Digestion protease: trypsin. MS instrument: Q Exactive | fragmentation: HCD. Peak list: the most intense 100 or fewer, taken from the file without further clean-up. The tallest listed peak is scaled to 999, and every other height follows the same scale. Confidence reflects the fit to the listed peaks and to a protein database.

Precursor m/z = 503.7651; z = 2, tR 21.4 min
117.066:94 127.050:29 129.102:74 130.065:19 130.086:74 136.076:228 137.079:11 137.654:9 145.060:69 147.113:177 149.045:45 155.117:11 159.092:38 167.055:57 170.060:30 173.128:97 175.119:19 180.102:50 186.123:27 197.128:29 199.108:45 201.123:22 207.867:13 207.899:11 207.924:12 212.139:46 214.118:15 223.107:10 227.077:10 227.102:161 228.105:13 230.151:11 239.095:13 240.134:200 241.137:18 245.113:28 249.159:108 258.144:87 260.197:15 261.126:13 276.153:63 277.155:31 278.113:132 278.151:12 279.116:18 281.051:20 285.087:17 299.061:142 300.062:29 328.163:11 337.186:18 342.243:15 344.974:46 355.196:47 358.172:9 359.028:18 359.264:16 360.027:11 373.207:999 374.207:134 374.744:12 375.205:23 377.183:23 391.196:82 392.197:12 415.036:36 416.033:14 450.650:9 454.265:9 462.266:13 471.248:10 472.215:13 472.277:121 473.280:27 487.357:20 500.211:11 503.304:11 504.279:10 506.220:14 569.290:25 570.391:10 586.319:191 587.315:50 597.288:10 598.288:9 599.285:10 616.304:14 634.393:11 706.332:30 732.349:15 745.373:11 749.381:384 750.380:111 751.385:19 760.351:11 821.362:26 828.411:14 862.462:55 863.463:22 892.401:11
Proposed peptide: GSLYNVPEK (0.99)
Formula: C45H71N11O15
Error: +2.5 ppm
Explained intensity: 77%
Bond coverage: 7 of 8
Order not fixed by the main ion series: G1-S2
Matched peaks: 373.207 = y3, 749.381 = y6, 136.076 = imm Y, 240.134 = b3-H2O, 586.319 = y5, 147.113 = y1, 227.102 = int PE, 374.207 = y3 13C, 278.113 = int YN, 472.277 = y4, 750.380 = y6 13C, 249.159 = int LY-CO, 173.128 = int SL-CO, 117.066 = a2, 258.144 = b3, 391.196 = int LYN, 129.102 = y1-H2O, 130.086 = y1-NH3, 145.060 = b2, 276.153 = y2, 862.462 = y7, 355.196 = y3-H2O, 199.108 = int PE-CO, 277.155 = int LY, 197.128 = int VP, 127.050 = b2-H2O, 473.280 = y4 13C, 186.123 = int NV-CO, 569.290 = y5-NH3, 377.183 = int YNV, 863.463 = y7 13C, 201.123 = int SL, 751.385 = y6 13C2, 279.116 = int YN 13C, 241.137 = b3-H2O 13C, 732.349 = y6-NH3, 214.118 = int NV, 616.304 = b6-H2O, 228.105 = int PE 13C, 392.197 = int LYN 13C, 230.151 = a3, 137.079 = imm Y 13C, 454.265 = y4-H2O